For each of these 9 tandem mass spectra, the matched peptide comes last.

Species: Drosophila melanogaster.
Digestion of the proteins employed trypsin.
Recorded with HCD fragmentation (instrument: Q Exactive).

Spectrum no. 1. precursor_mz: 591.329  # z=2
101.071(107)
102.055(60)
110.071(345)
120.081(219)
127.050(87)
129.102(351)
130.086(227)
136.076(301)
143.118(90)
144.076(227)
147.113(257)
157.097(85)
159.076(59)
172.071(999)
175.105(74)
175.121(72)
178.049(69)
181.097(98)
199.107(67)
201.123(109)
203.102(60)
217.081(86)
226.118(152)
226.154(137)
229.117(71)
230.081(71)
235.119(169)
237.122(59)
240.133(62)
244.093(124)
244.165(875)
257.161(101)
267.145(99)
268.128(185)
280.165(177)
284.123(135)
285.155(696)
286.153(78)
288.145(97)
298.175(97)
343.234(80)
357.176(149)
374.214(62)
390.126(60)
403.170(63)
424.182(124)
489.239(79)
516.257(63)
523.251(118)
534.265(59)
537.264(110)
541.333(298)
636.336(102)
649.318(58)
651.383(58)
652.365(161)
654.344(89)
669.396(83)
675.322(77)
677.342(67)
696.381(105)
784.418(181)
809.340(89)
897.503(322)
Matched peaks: 101.07 (imm Q); 129.10 (y1-H2O); 130.09 (y1-NH3); 144.08 (a2); 147.11 (y1); 172.07 (b2); 181.10 (int PT-H2O); 199.11 (int PT); 201.12 (int TV); 226.12 (int QP); 226.15 (y2-H2O); 229.12 (int LD); 244.09 (int DQ); 244.17 (y2); 257.16 (a3); 267.15 (b3-H2O); 268.13 (b3-NH3); 280.17 (int PTV-H2O); 285.16 (b3); 298.18 (int PTV); 343.23 (y3); 357.18 (int LDQ); 541.33 (y5); 651.38 (y6-H2O); 652.37 (y6-NH3); 669.40 (y6); 784.42 (y7); 897.50 (y8)
Putative peptide: NGILDQPTVPK
Probability correct: 99%
Monoisotopic mass: 1180.6452 Da; Order not fixed by the main ion series: N1-G2, P7-T8

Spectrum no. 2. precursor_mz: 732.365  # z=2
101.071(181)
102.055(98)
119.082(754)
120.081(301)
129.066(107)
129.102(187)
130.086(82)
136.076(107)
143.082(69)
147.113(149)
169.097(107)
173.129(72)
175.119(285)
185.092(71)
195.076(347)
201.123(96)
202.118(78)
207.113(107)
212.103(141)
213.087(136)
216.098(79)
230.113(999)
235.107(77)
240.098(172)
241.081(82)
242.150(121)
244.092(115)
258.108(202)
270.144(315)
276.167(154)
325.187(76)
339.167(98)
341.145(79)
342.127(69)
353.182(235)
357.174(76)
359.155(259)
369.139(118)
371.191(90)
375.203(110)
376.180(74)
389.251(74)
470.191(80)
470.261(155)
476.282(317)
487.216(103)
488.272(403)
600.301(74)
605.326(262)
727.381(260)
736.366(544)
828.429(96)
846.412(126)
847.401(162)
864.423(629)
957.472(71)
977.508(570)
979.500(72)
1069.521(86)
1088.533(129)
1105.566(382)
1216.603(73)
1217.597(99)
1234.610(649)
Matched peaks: 101.07 (imm Q); 102.06 (imm E); 173.13 (int SL-CO); 175.12 (y1); 201.12 (int SL); 202.12 (a2); 212.10 (b2-H2O); 213.09 (b2-NH3); 230.11 (b2); 240.10 (int QE-H2O); 242.15 (int QL); 258.11 (int QE); 276.17 (y2); 341.15 (b3-H2O); 342.13 (b3-NH3); 353.18 (int EQL-H2O); 359.16 (b3); 371.19 (int EQL); 389.25 (y3); 470.19 (b4-NH3); 476.28 (y4); 487.22 (b4); 600.30 (b5); 605.33 (y5); 736.37 (y6); 846.41 (y7-H2O); 847.40 (y7-NH3); 864.42 (y7); 977.51 (y8); 1088.53 (y9-NH3); 1105.57 (y9); 1216.60 (y10-H2O); 1217.60 (y10-H2O 13C); 1234.61 (y10)
Putative peptide: TQEQLQMESLTR
Probability correct: 99%
Monoisotopic mass: 1462.7086 Da; Order not fixed by the main ion series: T1-Q2

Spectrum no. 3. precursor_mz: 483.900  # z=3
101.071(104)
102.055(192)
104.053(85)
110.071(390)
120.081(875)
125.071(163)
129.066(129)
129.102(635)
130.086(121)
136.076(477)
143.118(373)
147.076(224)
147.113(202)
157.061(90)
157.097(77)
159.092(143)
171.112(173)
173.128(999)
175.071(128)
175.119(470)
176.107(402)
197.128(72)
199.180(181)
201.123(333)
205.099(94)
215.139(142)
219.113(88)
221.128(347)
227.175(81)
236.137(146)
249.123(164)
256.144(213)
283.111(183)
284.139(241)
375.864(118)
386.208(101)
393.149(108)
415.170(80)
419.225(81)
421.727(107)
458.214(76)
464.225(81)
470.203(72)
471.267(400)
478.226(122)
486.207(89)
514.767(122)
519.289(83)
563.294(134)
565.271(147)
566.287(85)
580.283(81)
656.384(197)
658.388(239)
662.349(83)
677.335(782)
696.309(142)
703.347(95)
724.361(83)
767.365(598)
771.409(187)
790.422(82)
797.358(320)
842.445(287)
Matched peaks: 110.07 (imm H); 120.08 (imm F); 136.08 (imm Y); 147.08 (a2); 157.06 (b2-H2O); 175.07 (b2); 175.12 (y1); 415.17 (int YNH); 478.23 (precursor-NH3 3+); 486.21 (int AYNH); 580.28 (y5); 677.34 (y6); 790.42 (y7)
Putative peptide: SSAYNHIPSGNFR
Probability correct: 90%
Monoisotopic mass: 1448.6797 Da; Order not fixed by the main ion series: A3-H6, S9-F12

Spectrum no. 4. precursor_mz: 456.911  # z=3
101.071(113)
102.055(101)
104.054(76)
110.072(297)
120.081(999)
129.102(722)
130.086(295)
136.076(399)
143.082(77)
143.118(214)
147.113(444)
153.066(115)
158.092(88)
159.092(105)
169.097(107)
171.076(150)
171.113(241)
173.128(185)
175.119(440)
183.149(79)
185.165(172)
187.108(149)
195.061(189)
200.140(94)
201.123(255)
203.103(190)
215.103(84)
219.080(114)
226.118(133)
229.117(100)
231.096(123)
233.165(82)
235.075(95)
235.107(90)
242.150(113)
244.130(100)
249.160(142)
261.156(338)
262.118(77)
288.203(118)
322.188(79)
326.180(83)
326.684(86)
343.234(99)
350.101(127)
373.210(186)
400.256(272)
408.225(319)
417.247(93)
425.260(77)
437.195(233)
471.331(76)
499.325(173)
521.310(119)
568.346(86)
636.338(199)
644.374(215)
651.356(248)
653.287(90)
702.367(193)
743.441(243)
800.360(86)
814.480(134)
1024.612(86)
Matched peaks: 104.05 (imm M); 120.08 (imm F); 129.10 (y1-H2O); 130.09 (y1-NH3); 147.11 (y1); 200.14 (b2); 244.13 (y2-NH3); 261.16 (y2); 350.10 (int SM(ox)D); 400.26 (b4); 408.23 (y3); 471.33 (a5); 499.33 (b5); 521.31 (y4); 568.35 (b6-H2O); 636.34 (y5)
Putative peptide: KASLVSM(ox)DIFNK
Probability correct: 99%
Monoisotopic mass: 1367.7119 Da; Order not fixed by the main ion series: K1-A2, S3-L4, S6-M7

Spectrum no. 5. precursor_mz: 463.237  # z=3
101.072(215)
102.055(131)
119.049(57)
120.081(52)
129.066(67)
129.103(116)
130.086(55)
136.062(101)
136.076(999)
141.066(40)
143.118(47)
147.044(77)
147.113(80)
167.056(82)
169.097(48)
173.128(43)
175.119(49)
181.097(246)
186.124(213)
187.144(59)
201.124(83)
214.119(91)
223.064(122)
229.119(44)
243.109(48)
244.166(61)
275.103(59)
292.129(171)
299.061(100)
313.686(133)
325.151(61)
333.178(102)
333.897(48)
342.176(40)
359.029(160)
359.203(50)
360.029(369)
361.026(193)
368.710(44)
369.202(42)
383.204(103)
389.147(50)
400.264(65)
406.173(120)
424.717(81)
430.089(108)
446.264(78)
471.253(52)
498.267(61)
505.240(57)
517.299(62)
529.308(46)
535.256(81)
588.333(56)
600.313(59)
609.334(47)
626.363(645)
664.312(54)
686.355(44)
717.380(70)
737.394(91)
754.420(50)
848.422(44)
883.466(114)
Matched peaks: 101.07 (imm Q); 102.06 (imm E); 129.10 (y1-H2O); 130.09 (y1-NH3); 136.08 (imm Y); 147.11 (y1); 186.12 (int NV-CO); 201.12 (int VE-CO); 214.12 (int NV); 229.12 (int VE); 243.11 (int QN); 244.17 (y2); 275.10 (b2-NH3); 292.13 (b2); 313.69 (y5 2+); 342.18 (int QNV); 368.71 (y6-H2O 2+); 369.20 (y6-NH3 2+); 383.20 (int PER); 389.15 (b3-NH3); 400.26 (y3); 406.17 (b3); 505.24 (b4); 529.31 (y4); 609.33 (y5-NH3); 626.36 (y5); 737.39 (y6-NH3); 754.42 (y6); 883.47 (y7)
Putative peptide: YQNVEQPERPK
Probability correct: 99%
Monoisotopic mass: 1386.6892 Da; Order not fixed by the main ion series: Y1-Q2

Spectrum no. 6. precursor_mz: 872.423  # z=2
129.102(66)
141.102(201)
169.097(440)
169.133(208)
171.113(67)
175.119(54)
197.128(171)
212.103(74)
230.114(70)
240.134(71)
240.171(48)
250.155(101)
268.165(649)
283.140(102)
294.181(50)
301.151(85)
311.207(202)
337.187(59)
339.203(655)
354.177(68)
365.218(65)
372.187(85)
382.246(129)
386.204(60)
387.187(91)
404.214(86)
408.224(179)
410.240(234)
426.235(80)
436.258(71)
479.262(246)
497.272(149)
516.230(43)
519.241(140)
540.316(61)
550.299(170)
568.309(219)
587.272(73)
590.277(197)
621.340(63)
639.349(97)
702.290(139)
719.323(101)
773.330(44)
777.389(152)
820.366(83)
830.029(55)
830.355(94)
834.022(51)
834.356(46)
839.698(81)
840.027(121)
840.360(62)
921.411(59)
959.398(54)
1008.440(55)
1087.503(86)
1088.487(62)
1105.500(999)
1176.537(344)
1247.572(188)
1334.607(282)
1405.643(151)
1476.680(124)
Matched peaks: 129.10 (y1-H2O); 141.10 (a2); 169.10 (b2); 169.13 (int PV-CO); 171.11 (int VA); 197.13 (int PV); 212.10 (int AAS-H2O); 230.11 (int AAS); 240.13 (int AAP); 240.17 (a3); 250.16 (b3-H2O); 268.17 (b3); 301.15 (int AASA); 311.21 (a4); 339.20 (b4); 382.25 (a5); 386.20 (y3-H2O); 387.19 (y3-NH3); 404.21 (y3); 410.24 (b5); 426.24 (int PVAAS); 479.26 (b6-H2O); 497.27 (b6); 516.23 (int PSTTE); 519.24 (y4); 540.32 (a7); 550.30 (b7-H2O); 568.31 (b7); 590.28 (y5); 621.34 (b8-H2O); 639.35 (b8); 702.29 (y6-NH3); 719.32 (y6); 820.37 (y7); 921.41 (y8); 1008.44 (y9); 1105.50 (y10); 1176.54 (y11); 1247.57 (y12); 1334.61 (y13); 1405.64 (y14); 1476.68 (y15)
Putative peptide: APVAASAAPSTTEADQEK
Probability correct: 99%
Monoisotopic mass: 1742.8323 Da; Order not fixed by the main ion series: A1-P2, Q16-K18

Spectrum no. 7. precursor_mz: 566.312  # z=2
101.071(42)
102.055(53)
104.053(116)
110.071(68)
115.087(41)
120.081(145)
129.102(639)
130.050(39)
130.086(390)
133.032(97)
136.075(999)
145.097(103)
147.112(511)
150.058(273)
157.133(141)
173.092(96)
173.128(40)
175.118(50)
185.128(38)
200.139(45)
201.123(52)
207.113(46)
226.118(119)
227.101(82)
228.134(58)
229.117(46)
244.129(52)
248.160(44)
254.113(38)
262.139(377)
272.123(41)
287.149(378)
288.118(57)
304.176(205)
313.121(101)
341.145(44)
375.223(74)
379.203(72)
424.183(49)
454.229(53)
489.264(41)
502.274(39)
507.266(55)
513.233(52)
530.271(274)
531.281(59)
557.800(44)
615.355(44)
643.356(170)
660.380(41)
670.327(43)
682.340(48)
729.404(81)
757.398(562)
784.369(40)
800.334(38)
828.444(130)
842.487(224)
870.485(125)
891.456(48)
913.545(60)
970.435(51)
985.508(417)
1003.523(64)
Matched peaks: 102.06 (imm E); 120.08 (imm F); 129.10 (y1-H2O); 130.09 (y1-NH3); 147.11 (y1); 200.14 (int IN-CO); 201.12 (int LD-CO); 227.10 (int PE); 228.13 (int IN); 229.12 (int LD); 244.13 (y2-H2O); 262.14 (y2); 287.15 (b2-NH3); 304.18 (b2); 375.22 (y3); 379.20 (b6 2+); 454.23 (int PEIN); 489.26 (y4); 502.27 (a4); 530.27 (b4); 557.80 (precursor-NH3 2+); 643.36 (b5); 682.34 (int PEINLD); 729.40 (a6); 757.40 (b6); 828.44 (y7); 842.49 (a7); 870.49 (b7); 985.51 (b8)
Putative peptide: FRPEINLDK
Probability correct: 99%
Monoisotopic mass: 1130.6084 Da; Order not fixed by the main ion series: F1-R2, P3-E4

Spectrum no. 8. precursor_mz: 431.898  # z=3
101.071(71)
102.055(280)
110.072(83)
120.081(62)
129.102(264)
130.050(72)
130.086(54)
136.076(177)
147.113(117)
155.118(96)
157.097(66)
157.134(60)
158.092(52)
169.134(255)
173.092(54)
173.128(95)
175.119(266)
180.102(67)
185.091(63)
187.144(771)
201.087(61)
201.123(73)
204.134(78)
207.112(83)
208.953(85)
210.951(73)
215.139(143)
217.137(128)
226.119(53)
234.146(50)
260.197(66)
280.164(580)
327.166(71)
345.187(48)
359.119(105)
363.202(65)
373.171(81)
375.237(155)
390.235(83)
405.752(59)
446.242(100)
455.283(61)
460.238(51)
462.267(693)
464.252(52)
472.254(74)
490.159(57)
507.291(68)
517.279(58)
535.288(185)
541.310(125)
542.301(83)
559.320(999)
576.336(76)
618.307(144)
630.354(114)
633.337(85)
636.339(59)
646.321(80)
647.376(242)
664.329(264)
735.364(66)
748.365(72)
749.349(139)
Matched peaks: 102.06 (imm E); 136.08 (imm Y); 157.10 (int PS-CO); 158.09 (y1-NH3); 173.09 (int AT); 173.13 (int SI-CO); 175.12 (y1); 185.09 (int PS); 201.09 (int AE); 201.12 (int SI); 280.16 (y5 2+); 363.20 (b3); 373.17 (int ATAE); 375.24 (y3); 446.24 (b4-H2O); 462.27 (y4); 464.25 (b4); 507.29 (a5); 517.28 (b5-H2O); 535.29 (b5); 541.31 (y5-H2O); 559.32 (y5); 630.35 (y6); 636.34 (a6); 646.32 (b6-H2O); 664.33 (b6); 735.36 (b7)
Putative peptide: KYATAEAPSSIR
Probability correct: 99%
Monoisotopic mass: 1292.6725 Da; Order not fixed by the main ion series: K1-A3, S10-I11

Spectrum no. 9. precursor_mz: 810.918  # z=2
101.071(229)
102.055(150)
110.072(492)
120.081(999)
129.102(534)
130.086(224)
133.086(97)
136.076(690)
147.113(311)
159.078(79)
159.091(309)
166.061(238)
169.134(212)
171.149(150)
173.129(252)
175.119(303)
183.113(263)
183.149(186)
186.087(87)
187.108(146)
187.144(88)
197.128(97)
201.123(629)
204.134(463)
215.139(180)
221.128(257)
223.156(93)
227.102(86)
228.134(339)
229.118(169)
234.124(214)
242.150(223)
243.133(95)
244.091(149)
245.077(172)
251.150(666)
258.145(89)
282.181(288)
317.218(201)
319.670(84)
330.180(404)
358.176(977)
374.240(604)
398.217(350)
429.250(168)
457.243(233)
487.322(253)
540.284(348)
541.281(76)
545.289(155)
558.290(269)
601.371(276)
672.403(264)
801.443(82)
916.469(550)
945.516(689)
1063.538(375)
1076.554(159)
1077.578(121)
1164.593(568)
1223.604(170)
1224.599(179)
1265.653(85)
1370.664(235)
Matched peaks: 101.07 (imm Q); 102.06 (imm E); 120.08 (imm F); 129.10 (y1-H2O); 130.09 (y1-NH3); 147.11 (y1); 173.13 (int VT-CO); 183.11 (int VT-H2O); 186.09 (int AN); 187.11 (y2-NH3); 201.12 (int VT); 204.13 (y2); 228.13 (int NL); 245.08 (int DE); 317.22 (y3); 330.18 (a3); 358.18 (b3); 374.24 (y4); 429.25 (a4); 457.24 (b4); 487.32 (y5); 540.28 (b5-H2O); 558.29 (b5); 601.37 (y6); 672.40 (y7); 801.44 (y8); 916.47 (y9); 1063.54 (y10); 1164.59 (y11)
Putative peptide: (pyro)-QFVVTFDEANLGLGK
Probability correct: 99%
Monoisotopic mass: 1619.8195 Da; Order not fixed by the main ion series: Q1-V3